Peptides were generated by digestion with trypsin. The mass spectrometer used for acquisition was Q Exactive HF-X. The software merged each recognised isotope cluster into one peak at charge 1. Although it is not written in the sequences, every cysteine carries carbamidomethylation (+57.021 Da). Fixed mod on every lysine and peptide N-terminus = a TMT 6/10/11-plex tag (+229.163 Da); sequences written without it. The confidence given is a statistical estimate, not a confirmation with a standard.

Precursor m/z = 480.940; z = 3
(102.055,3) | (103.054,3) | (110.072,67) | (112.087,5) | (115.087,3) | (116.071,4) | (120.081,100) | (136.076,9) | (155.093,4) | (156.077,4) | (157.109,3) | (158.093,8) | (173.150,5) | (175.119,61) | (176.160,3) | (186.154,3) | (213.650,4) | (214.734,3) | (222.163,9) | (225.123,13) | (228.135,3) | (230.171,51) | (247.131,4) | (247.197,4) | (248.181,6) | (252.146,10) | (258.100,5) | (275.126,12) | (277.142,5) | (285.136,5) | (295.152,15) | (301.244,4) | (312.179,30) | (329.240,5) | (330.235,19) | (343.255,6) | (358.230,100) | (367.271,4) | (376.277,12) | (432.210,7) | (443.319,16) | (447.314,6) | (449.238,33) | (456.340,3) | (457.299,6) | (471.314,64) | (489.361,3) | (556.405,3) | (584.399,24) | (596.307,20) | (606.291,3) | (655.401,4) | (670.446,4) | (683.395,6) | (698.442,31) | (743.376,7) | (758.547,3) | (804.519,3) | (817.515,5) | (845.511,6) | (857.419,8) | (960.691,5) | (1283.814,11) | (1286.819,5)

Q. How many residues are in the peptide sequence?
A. Residues: 9.

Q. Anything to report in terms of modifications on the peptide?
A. Negative.

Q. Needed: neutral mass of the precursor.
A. Neutral mass: 1439.798 Da; formula: (m/z − 1.00728) × 3.

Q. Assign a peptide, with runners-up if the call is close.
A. QILNFFHHR, probability 0.99

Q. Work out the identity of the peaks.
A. 175.119: y1 +R; 312.179: y2 +H; 449.238: y3 +H; 225.123: y3 2+; 596.307: y4 +F; 743.376: y5 +F; 857.419: y6 +N; 358.230: b1 +Q; 471.314: b2 +I; 584.399: b3 +L; 698.442: b4 +N; 845.511: b5 +F; 157.109: y1-H2O; 158.093: y1-NH3; 295.152: y2-NH3; 432.210: y3-NH3; 330.235: a1; 443.319: a2; 556.405: a3; 670.446: a4; 817.515: a5; 228.135: int. LN; 247.131: int. HH-CO; 275.126: int. HH; 285.136: int. FH; 110.072: imm(H); 112.087: imm(R-NH3); 120.081: imm(F); 230.171: tag ion

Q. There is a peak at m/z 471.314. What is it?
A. m/z 471.314 is identified as b2, representing the first 2 residues (QI), charge 1+.

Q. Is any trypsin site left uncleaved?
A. No, none.

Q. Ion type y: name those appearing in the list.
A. y1, y2, y3, y4, y5 and y6.

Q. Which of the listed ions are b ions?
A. b1, b2, b3, b4 and b5.